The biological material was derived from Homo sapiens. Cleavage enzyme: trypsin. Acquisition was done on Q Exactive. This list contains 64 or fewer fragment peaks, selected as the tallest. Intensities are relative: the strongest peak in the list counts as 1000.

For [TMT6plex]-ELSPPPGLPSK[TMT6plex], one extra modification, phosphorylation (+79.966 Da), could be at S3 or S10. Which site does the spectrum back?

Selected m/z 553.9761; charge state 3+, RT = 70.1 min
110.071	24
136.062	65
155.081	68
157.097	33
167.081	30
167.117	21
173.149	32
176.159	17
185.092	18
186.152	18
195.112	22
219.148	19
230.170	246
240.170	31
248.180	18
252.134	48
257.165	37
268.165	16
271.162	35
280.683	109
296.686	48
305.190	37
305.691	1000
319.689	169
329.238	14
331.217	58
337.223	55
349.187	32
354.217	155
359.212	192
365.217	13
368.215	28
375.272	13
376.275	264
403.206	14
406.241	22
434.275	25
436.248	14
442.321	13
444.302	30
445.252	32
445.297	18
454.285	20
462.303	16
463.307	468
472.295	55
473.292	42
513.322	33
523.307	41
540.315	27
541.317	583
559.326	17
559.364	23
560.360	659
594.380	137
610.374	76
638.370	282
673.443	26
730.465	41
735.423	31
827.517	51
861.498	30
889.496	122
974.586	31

Site = S3; peptide = [TMT6plex]-ELS[Phospho]PPPGLPSK[TMT6plex]. For y3++ at 280.683, y2 at 463.307 and y3 at 560.360, S3 gives a match and placement on S10 gives none.

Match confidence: very high
Annotated peaks: internal PG at 155.081; internal PS-CO at 157.097; internal PS-H2O at 167.081; internal PP-CO at 167.117; internal PS at 185.092; internal PP at 195.112; tag ion at 230.170; internal PPG at 252.134; internal PGL at 268.165; y3++ at 280.683; a1 at 331.217; y4++ at 337.223; internal PPPG at 349.187; b1 at 359.212; internal PPGL at 365.217; y1 at 376.275; a2 at 444.302; y2-H2O at 445.297; b2-H2O at 454.285; y2 at 463.307; b2 at 472.295; b3-H3PO4 at 541.317; internal PPPGLP at 559.326; y3 at 560.360; b4-H3PO4 at 638.370; y4 at 673.443; y5 at 730.465; b5-H3PO4 at 735.423; y6 at 827.517; b7-H3PO4 at 889.496